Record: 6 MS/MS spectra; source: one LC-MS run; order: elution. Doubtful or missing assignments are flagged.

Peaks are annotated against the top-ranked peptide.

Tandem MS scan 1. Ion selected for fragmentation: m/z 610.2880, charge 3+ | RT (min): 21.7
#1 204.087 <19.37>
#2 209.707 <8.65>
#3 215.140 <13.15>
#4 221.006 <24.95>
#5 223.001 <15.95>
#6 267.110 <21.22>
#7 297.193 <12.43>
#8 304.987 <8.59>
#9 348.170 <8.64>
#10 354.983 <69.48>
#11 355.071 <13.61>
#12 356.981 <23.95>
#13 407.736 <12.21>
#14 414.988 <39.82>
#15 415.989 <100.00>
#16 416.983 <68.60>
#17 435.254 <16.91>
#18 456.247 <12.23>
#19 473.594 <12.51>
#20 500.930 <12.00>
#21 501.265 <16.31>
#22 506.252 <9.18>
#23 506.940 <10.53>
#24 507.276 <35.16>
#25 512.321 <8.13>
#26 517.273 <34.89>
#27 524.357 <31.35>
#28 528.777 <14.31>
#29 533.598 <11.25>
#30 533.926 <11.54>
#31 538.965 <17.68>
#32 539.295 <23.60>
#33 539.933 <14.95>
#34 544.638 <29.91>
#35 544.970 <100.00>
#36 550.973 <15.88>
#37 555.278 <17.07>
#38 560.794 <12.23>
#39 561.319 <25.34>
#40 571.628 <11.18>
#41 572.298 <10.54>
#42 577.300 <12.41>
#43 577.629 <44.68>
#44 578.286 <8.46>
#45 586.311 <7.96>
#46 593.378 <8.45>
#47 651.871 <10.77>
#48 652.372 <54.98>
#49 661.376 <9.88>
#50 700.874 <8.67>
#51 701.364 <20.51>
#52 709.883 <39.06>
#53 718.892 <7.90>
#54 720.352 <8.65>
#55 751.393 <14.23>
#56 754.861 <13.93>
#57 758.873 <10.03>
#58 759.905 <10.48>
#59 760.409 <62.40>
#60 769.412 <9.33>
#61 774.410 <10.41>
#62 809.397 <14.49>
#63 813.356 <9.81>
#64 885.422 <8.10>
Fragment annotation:
524.36 → y4
215.14 → b2
593.38 → y5-H3PO4
297.19 → y5-H3PO4++
701.36 → y11-H3PO4++
758.87 → y12-H3PO4++
809.40 → y13-H3PO4++
456.25 → b8-H3PO4++
577.63 → prec-H3PO4+++
Peptide: ITDHR[Label:13C(6)]NVS[Phospho]ES[Phospho]PNR[Label:13C(6)]K[Label:2H(4)], 0.85
Precursor error: +2.8 ppm
Organism: Homo sapiens

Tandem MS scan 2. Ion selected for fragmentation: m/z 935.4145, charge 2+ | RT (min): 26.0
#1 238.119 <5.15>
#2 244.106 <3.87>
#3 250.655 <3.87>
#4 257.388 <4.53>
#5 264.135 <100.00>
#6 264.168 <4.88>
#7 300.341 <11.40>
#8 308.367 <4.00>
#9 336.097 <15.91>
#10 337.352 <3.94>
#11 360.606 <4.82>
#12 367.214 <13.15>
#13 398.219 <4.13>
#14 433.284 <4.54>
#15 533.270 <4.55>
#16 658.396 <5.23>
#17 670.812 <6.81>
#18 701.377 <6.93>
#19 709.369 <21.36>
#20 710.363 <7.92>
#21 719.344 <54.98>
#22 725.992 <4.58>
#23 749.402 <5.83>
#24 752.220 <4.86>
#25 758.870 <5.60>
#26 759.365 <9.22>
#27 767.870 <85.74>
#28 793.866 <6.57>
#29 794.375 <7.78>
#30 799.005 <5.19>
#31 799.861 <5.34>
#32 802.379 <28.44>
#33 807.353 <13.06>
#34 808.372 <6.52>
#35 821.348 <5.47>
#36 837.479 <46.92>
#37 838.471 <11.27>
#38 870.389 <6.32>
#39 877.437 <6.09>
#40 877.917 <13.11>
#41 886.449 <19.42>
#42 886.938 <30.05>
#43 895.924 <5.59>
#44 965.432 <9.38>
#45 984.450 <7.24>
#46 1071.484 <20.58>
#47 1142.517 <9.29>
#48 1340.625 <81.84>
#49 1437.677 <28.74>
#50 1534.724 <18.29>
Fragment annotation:
367.21 → y3
984.45 → y9
1071.48 → y10
1142.52 → y11
1340.63 → y13
670.81 → y13++
1437.68 → y14
719.34 → y14++
1534.72 → y15
767.87 → y15++
336.10 → b3
758.87 → y15-H2O++
759.37 → y15-NH3++
802.38 → y16-H3PO4++
238.12 → b3-H3PO4
Peptide: APS[Phospho]PPPTASNSSNSQSEK[Label:2H(4)], 0.90
Precursor error: +2.8 ppm
Organism: Homo sapiens

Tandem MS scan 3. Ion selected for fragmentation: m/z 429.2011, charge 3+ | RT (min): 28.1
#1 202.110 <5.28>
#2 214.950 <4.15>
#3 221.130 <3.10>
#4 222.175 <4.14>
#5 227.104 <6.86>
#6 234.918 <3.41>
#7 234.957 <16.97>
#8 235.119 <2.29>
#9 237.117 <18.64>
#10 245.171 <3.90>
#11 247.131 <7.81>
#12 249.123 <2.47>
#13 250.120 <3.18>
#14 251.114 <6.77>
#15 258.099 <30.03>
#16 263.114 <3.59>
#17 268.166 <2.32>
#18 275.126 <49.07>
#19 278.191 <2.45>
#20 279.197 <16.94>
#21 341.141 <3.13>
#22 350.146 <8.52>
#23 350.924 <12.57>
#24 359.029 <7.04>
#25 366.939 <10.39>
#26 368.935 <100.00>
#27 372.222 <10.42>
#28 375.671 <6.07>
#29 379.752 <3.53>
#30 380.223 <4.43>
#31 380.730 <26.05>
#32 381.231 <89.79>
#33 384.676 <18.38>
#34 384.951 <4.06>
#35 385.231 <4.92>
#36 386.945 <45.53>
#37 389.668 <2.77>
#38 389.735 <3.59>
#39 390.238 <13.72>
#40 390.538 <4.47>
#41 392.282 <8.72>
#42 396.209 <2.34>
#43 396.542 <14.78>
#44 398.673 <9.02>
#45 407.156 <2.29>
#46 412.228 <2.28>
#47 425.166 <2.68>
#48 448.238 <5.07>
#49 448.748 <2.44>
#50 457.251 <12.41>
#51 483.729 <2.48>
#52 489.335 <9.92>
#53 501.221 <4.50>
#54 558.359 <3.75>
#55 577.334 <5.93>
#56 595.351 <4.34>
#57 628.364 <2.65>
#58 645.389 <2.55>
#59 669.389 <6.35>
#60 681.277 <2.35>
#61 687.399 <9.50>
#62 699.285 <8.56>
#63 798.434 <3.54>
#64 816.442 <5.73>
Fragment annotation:
222.18 → y2
279.20 → y3
392.28 → y4
489.34 → y5
245.17 → y5++
275.13 → b2
501.22 → b4
251.11 → b4++
558.36 → y6-H3PO4
687.40 → y7-H3PO4
384.68 → y7-NH3++
816.44 → y8-H3PO4
457.25 → y9-H3PO4++
699.29 → b6-H3PO4
350.15 → b6-H3PO4++
398.67 → b7-H3PO4++
483.73 → b9-H3PO4++
247.13 → a2
396.54 → prec-H3PO4+++
268.17 → int. PLG
Peptide: HHPEES[Phospho]PLGAK[Label:2H(4)], 0.99
Precursor error: +1.0 ppm
Organism: Homo sapiens

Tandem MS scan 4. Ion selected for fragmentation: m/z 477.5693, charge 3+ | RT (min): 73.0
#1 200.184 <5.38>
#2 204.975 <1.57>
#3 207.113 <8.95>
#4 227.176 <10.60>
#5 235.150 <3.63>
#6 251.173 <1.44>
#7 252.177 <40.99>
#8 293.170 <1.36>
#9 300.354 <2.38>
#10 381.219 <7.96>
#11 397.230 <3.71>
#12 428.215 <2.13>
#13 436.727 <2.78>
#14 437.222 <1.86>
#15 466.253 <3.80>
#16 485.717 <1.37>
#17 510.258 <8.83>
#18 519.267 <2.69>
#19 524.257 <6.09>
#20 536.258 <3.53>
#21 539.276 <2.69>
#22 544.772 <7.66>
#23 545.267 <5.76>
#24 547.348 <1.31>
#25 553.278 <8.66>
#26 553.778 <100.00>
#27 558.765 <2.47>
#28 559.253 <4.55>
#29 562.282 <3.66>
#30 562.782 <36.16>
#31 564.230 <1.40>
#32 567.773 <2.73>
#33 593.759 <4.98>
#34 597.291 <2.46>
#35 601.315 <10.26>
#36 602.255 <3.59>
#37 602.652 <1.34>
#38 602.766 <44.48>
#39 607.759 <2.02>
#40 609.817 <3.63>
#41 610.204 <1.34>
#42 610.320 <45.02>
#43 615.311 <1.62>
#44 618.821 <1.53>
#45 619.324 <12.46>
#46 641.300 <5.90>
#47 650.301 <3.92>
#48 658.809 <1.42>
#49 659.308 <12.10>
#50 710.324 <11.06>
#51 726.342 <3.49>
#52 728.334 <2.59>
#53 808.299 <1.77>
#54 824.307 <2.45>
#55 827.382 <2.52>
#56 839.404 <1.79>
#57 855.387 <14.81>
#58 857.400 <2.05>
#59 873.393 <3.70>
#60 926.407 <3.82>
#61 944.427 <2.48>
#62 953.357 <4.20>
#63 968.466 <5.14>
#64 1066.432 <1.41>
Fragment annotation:
252.18 → y2
381.22 → y3
510.26 → y4
641.30 → y5
808.30 → y6
485.72 → y7++
559.25 → y8++
602.77 → y9++
659.31 → y10++
227.18 → b2
235.15 → y2-NH3
710.32 → y6-H3PO4
436.73 → y7-H3PO4++
553.78 → y9-H3PO4++
593.76 → y9-H2O++
610.32 → y10-H3PO4++
650.30 → y10-H2O++
397.23 → int. SFR[Label:13C(6)]
564.23 → int. SFR[Label:13C(6)]S[Phospho]
Peptide: LLSFR[Label:13C(6)]S[Phospho]MEEAR[Label:13C(6)], 0.98
Precursor error: +2.3 ppm
Organism: Homo sapiens

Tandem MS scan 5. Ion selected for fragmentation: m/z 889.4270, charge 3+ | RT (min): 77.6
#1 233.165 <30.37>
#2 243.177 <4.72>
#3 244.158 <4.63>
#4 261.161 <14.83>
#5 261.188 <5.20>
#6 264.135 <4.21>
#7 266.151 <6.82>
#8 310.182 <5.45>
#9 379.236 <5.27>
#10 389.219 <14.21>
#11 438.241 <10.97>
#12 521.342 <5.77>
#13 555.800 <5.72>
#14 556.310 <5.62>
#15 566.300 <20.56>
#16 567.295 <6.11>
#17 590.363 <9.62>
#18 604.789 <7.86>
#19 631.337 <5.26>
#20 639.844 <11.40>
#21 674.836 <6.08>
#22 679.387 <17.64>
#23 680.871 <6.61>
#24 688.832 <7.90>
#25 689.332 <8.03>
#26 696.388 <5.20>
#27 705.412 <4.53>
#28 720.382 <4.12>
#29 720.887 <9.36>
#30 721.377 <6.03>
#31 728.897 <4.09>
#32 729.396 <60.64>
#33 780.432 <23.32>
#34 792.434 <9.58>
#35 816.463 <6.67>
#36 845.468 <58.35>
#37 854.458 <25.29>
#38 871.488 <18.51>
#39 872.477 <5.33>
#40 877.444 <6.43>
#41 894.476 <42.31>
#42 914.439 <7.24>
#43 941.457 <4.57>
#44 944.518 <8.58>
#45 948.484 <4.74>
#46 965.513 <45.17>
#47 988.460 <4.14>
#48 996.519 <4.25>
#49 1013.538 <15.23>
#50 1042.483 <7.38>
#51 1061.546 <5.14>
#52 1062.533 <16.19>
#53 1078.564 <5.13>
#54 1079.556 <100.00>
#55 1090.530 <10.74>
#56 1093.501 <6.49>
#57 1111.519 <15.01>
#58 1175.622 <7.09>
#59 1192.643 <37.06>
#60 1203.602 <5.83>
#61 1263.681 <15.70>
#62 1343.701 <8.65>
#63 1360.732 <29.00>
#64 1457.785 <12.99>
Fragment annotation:
310.18 → y2
438.24 → y3
566.30 → y4
679.39 → y5
780.43 → y6
894.48 → y7
965.51 → y8
1079.56 → y9
1192.64 → y10
1263.68 → y11
1360.73 → y12
680.87 → y12++
1457.79 → y13
729.40 → y13++
941.46 → y16++
261.16 → b2
389.22 → b3
521.34 → b4
914.44 → b7
1042.48 → b8
877.44 → y7-NH3
948.48 → y8-NH3
1061.55 → y9-H2O
1062.53 → y9-NH3
1175.62 → y10-NH3
1343.70 → y12-NH3
720.89 → y13-NH3++
590.36 → b5-H3PO4
816.46 → b7-H3PO4
944.52 → b8-H3PO4
1111.52 → b9-H3PO4
604.79 → b10-H3PO4++
688.83 → b12-H3PO4++
233.17 → a2
261.19 → int. QK[Label:2H(4)]
266.15 → int. PPA
379.24 → int. PPAI
689.33 → b12-H3PO4++ M+1
Peptide: FLQK[Label:2H(4)]S[Phospho]PEQS[Phospho]PPAINANTLQQER[Label:13C(6)], 0.99
Precursor error: +1.7 ppm
Organism: Homo sapiens

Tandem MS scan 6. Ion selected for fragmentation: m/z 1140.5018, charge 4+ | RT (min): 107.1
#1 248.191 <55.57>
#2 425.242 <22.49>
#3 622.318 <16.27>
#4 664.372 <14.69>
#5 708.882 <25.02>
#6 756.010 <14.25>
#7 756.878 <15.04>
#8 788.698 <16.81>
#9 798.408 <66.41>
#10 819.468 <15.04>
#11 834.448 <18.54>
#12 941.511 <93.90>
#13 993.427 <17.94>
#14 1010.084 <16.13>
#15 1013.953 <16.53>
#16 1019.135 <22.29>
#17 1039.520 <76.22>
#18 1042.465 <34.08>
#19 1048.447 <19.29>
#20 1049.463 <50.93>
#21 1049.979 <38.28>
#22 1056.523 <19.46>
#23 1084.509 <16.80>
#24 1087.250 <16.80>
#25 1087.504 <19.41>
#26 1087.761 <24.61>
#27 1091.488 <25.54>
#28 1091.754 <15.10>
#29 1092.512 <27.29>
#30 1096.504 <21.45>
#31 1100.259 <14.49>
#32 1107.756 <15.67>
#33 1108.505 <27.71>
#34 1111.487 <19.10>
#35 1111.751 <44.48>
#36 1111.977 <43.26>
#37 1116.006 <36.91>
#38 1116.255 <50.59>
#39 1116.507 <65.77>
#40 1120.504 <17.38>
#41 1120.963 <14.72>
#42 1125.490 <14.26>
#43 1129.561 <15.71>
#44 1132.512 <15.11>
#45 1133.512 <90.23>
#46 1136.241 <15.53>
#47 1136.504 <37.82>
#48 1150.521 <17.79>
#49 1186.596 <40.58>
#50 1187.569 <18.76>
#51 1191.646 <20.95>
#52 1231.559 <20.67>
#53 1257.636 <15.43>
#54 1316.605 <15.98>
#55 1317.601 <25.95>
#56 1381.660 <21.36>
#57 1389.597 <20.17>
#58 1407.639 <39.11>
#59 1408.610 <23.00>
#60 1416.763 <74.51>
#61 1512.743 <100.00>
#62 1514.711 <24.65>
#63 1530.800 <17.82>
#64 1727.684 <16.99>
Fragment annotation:
248.19 → y2
819.47 → y7
1191.65 → y10
1416.76 → y12
708.88 → y12++
1530.80 → y13
834.45 → y14++
1150.52 → b10
1407.64 → b12
1132.51 → b10-H2O
1133.51 → b10-NH3
1389.60 → b12-H2O
1116.01 → prec-H3PO4++++
1136.24 → prec-NH3++++
1116.26 → prec-H3PO4++++ M+1
1116.51 → prec-H3PO4++++ M+2
Peptide: ENSR[Label:13C(6)]PM[Oxidation]GDQIQEPES[Phospho]EHGS[Phospho]EPDFLHNPQMQISWLGQPK[Label:2H(4)], 0.55

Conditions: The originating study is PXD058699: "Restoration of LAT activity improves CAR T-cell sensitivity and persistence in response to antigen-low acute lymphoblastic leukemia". The sample was taken from Homo sapiens. Proteins were cut into peptides with trypsin. Peptides were fragmented with HCD and the spectra were recorded on Q Exactive HF-X.